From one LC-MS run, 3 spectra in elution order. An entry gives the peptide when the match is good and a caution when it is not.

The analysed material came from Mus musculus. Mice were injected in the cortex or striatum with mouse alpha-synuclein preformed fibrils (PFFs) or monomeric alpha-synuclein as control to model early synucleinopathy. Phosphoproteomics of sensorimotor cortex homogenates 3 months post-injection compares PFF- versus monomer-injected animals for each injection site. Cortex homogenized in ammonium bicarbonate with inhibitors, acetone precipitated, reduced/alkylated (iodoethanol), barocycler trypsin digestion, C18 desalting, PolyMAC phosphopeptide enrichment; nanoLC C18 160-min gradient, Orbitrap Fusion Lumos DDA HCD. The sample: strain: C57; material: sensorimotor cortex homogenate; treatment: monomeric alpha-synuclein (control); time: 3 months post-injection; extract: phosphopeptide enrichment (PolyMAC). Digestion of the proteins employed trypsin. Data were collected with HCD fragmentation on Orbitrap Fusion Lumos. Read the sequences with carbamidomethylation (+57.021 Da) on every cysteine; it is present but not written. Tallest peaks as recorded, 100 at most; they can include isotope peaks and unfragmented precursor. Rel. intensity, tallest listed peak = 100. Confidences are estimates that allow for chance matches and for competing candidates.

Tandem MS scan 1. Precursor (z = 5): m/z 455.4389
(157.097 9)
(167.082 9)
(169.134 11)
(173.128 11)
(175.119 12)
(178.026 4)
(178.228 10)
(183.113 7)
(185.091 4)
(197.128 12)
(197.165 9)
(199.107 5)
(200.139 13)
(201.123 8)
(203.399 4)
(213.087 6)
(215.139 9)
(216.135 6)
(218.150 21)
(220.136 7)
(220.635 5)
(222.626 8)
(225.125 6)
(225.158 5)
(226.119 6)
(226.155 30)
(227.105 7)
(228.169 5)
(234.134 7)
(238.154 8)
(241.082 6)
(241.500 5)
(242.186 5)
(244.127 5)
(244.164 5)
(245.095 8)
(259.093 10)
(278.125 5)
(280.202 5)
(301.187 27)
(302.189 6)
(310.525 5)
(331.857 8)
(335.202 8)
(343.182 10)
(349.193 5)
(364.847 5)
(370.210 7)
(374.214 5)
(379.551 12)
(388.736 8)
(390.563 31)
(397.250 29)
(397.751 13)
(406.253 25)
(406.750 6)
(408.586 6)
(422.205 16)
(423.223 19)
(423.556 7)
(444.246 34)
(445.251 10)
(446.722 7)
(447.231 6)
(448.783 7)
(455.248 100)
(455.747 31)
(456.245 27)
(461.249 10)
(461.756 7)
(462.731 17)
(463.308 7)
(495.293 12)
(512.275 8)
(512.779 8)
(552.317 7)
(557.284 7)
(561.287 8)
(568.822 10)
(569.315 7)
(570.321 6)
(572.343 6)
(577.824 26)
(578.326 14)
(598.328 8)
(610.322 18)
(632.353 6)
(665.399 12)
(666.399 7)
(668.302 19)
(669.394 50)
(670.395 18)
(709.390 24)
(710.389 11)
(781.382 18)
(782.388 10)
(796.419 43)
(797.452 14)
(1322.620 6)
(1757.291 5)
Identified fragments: b2-NH3 (183.113) | b2 (200.139) | y2-NH3 (201.123) | y2 (218.150) | y4^2+ (222.626) | y6^2+ (335.202) | y4 (444.246) | y4 iso1 (445.251) | y8^2+ (448.783) | y10-H2O^2+ (568.822) | y10-NH3^2+ (569.315) | y5 (572.343) | y10^2+ (577.824) | y10^2+ iso1 (578.326) | y6 (669.394) | y6 iso1 (670.395)
Best match: AKSPM(+15.99)PKS(+79.97)PVEEVKPKPEAK
Match confidence: 45%
Not ruled out: AKS(+79.97)PM(+15.99)PKSPVEEVKPKPEAK (40%)
Too few site-determining ions to place the modification firmly.
Protein's organism: Mus musculus

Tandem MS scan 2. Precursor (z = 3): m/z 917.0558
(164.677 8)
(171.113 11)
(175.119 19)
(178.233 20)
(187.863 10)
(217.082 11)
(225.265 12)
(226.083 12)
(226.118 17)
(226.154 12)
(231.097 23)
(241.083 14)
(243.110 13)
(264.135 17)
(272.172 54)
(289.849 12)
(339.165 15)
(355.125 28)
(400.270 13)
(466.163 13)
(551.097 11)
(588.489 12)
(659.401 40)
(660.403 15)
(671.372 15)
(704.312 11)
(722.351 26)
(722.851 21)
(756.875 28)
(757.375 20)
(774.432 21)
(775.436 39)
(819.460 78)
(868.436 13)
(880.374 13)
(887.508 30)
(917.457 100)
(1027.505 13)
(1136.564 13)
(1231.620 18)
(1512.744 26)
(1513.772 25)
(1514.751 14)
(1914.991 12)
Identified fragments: y1 (175.119) | a2 (231.097) | b2-H2O (241.083) | y2 (272.172) | b3-H2O (355.125) | y3 (400.270) | y5 (659.401) | y5 iso1 (660.403) | y13-H3PO4^2+ (756.875) | y13-H3PO4^2+ iso1 (757.375) | y6 (774.432) | y7 (887.508) | y13-H3PO4 (1512.744)
Best match: EENQTGPTTT(+79.97)PS(+79.97)DTQDLDMKKPR
Match confidence: 35%
Not ruled out: EENQTGPT(+79.97)TTPS(+79.97)DTQDLDMKKPR (10%); EENQT(+79.97)GPTTTPS(+79.97)DTQDLDMKKPR (10%); EENQTGPTTT(+79.97)PSDT(+79.97)QDLDMKKPR (10%)
Too few site-determining ions to place the modification firmly.

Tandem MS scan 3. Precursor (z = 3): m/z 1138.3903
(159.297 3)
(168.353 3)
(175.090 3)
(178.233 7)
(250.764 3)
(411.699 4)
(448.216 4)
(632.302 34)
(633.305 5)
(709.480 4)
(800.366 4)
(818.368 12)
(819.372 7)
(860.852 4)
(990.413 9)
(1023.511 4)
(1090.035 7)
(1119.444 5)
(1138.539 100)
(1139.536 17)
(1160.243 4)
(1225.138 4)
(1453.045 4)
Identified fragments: no ion series assigned
Best match: no confident match